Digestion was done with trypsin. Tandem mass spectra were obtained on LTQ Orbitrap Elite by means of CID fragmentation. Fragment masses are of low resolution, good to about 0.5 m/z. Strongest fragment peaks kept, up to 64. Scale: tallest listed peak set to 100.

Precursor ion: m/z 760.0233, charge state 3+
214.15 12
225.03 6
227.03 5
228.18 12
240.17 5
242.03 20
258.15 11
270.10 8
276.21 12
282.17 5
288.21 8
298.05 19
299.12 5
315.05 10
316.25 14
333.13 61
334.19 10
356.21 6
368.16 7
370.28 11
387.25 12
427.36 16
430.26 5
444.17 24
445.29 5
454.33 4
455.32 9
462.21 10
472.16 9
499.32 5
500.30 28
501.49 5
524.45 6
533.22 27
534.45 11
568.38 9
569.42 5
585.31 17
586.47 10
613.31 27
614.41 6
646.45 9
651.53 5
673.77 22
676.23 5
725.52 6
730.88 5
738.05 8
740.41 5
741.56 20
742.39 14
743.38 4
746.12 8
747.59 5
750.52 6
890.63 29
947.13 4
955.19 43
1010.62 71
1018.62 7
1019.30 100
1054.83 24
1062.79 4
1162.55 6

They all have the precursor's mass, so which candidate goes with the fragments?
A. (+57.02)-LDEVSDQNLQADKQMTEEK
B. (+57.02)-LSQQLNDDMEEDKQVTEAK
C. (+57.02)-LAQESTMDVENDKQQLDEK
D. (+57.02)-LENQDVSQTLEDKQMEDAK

Select C ((+57.02)-LAQESTMDVENDKQQLDEK).

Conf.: 85%
Explained peaks: y(17)++ 1019.30, y(16)++ 955.19, y(15)++ 890.63, y(18)++ 1054.83, y(11)++ or y(17)-H2O+++ 673.77, b(2)+ 242.03, a(2)+ 214.15, y(2)+ 276.21, b(3)+ 370.28, y(2)-H2O+ 258.15, b(5)-H2O+ 568.38, y(12)++ 730.88, b(4)+ 499.32